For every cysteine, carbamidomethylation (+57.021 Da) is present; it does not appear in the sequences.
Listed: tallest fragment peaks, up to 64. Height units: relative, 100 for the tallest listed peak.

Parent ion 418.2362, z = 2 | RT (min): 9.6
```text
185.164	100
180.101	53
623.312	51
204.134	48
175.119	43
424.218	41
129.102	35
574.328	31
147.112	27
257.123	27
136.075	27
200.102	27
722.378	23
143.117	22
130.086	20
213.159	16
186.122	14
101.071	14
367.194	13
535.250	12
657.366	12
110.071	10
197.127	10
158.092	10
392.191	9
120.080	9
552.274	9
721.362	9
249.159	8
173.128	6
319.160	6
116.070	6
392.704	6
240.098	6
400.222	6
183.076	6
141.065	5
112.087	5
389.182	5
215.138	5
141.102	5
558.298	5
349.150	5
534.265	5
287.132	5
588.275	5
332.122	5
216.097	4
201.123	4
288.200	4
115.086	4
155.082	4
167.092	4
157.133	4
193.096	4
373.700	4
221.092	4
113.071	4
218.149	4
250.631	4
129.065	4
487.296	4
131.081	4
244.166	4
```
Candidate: IVAQGYGK
Confidence: very high
Precursor mass error: -2.5 ppm; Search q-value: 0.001; Neutral mass: 834.458 Da; Residues whose order the peaks leave open: none
Ion assignments:
```text
185.164	100 "a2"
180.101	53 "?"
623.312	51 "y6"
204.134	48 "y2"
175.119	43 "?"
424.218	41 "y4"
129.102	35 "y1-H2O"
574.328	31 "?"
147.112	27 "y1"
257.123	27 "int AQG"
136.075	27 "Y immonium"
200.102	27 "int AQ"
722.378	23 "y7"
143.117	22 "?"
130.086	20 "y1-NH3"
213.159	16 "b2"
186.122	14 "y2-H2O"
101.071	14 "Q immonium"
367.194	13 "y3"
535.250	12 "y5-NH3"
657.366	12 "?"
110.071	10 "?"
197.127	10 "?"
158.092	10 "?"
392.191	9 "?"
120.080	9 "?"
552.274	9 "y5"
721.362	9 "?"
249.159	8 "?"
173.128	6 "?"
319.160	6 "?"
116.070	6 "?"
392.704	6 "?"
240.098	6 "?"
400.222	6 "?"
183.076	6 "?"
141.065	5 "?"
112.087	5 "?"
389.182	5 "?"
215.138	5 "?"
141.102	5 "?"
558.298	5 "?"
349.150	5 "int QGY"
534.265	5 "?"
287.132	5 "?"
588.275	5 "?"
332.122	5 "?"
216.097	4 "?"
201.123	4 "?"
288.200	4 "?"
115.086	4 "?"
155.082	4 "?"
167.092	4 "?"
157.133	4 "?"
193.096	4 "int GY-CO"
373.700	4 "?"
221.092	4 "int GY"
113.071	4 "?"
218.149	4 "?"
250.631	4 "?"
129.065	4 "?"
487.296	4 "?"
131.081	4 "?"
244.166	4 "?"
```

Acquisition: The proteins were cleaved with trypsin. MS/MS on Q Exactive HF, fragmentation by HCD.